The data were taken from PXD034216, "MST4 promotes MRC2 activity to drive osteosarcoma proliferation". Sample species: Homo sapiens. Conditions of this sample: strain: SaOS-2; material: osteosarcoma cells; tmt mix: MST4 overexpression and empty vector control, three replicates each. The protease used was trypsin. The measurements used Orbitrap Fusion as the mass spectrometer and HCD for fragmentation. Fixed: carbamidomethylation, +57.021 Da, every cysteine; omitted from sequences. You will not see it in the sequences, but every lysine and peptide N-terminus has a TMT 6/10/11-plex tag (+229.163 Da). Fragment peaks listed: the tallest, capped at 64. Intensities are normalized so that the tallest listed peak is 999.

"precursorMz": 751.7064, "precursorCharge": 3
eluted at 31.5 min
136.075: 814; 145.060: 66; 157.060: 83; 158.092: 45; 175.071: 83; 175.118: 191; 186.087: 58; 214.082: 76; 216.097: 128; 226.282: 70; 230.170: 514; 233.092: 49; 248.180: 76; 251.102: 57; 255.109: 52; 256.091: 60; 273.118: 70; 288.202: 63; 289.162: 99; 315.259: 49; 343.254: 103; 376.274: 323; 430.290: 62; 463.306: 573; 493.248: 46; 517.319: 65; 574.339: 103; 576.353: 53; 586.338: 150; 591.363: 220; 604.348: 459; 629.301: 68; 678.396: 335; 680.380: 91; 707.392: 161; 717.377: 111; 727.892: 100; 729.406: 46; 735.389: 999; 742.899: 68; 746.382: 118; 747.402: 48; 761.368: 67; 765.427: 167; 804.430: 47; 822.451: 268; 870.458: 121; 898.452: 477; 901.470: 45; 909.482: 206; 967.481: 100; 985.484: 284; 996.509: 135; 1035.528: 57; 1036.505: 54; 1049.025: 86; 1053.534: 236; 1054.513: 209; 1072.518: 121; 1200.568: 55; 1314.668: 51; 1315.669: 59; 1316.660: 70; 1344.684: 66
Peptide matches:
  LSSSMYSSQGSSGSSQSK (prob. 0.99)
PTMs: only the fixed ones | Calculated monoisotopic mass: 2252.0996 Da | Error: -1.0 ppm | Backbone bonds with an ion: 17 of 17 | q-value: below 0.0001 | Organism: Homo sapiens | Residues whose order the peaks leave open: none
Assigned peaks: 136.08 = imm. Y, 145.06 = internal GS, 157.06 = internal SS-H2O, 158.09 = internal QG-CO, 175.07 = internal SS, 186.09 = internal QG, 216.10 = internal SQ, 230.17 = tag ion, 233.09 = internal YS-H2O, 251.10 = internal YS, 255.11 = internal SQG-H2O, 273.12 = internal SQG, 315.26 = a(1), 343.25 = b(1), 376.27 = y(1), 430.29 = b(2), 463.31 = y(2), 517.32 = b(3), 574.34 = y(3)-NH3, 576.35 = a(4), 586.34 = b(4)-H2O, 591.36 = y(3), 604.35 = b(4), 678.40 = y(4), 707.39 = a(5), 717.38 = b(5)-H2O, 735.39 = b(5), 765.43 = y(5), 822.45 = y(6), 870.46 = a(6), 898.45 = b(6), 909.48 = y(7), 967.48 = b(7)-H2O, 985.48 = b(7), 996.51 = y(8), 1035.53 = y(9)-H2O, 1036.51 = y(9)-NH3, 1053.53 = y(9), 1054.51 = b(8)-H2O, 1072.52 = b(8), 1200.57 = b(9)